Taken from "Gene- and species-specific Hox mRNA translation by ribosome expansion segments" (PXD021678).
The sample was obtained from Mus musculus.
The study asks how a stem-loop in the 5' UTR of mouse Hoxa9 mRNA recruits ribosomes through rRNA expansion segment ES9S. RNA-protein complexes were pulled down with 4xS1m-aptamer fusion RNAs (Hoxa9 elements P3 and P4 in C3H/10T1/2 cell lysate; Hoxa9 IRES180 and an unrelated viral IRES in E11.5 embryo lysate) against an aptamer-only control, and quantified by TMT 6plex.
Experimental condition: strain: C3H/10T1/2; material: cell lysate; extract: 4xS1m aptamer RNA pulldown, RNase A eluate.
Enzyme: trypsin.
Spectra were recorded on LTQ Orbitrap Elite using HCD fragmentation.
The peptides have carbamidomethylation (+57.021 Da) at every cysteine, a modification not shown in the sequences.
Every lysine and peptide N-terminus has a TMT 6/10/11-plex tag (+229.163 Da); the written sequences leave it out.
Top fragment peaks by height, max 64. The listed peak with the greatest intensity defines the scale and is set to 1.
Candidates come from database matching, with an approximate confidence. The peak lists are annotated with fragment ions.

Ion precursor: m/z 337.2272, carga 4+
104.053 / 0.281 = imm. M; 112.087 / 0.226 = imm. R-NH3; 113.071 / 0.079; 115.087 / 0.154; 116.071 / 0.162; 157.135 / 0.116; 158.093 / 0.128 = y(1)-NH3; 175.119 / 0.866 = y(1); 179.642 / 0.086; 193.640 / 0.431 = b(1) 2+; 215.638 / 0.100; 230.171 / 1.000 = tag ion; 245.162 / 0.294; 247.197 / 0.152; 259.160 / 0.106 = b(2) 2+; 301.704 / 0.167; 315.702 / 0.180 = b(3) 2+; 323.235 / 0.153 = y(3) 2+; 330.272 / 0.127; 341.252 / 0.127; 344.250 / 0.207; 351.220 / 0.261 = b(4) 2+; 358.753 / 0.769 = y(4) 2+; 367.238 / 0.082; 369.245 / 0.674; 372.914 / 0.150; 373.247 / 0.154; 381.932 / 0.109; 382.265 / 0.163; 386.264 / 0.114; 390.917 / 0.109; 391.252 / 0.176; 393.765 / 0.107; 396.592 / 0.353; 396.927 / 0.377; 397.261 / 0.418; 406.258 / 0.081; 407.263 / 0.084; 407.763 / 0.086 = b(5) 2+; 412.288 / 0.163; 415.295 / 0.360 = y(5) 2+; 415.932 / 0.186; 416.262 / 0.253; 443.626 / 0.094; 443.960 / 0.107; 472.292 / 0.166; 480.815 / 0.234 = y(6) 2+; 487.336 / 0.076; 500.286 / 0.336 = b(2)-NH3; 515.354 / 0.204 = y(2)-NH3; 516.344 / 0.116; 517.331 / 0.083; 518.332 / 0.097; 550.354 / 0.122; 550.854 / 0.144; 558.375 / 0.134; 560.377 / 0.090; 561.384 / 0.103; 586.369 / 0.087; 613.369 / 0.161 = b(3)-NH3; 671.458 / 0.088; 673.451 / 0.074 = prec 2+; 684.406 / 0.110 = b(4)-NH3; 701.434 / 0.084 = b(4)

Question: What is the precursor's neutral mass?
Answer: 1344.880 Da, i.e. (m/z − 1.00728) × 4.

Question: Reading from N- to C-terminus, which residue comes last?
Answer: Arginine [R].

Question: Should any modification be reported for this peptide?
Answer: Negative.

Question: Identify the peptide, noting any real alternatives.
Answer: RMLAIKR
ID confidence: 99%

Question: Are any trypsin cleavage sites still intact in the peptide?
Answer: Count: 2. Location: after R1 and K6.

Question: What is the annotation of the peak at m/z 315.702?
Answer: What appears at m/z 315.702 is b(3) 2+, namely the first 3 residues (RML), charge 2+.

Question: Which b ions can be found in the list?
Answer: b1, b2, b3, b4 and b5.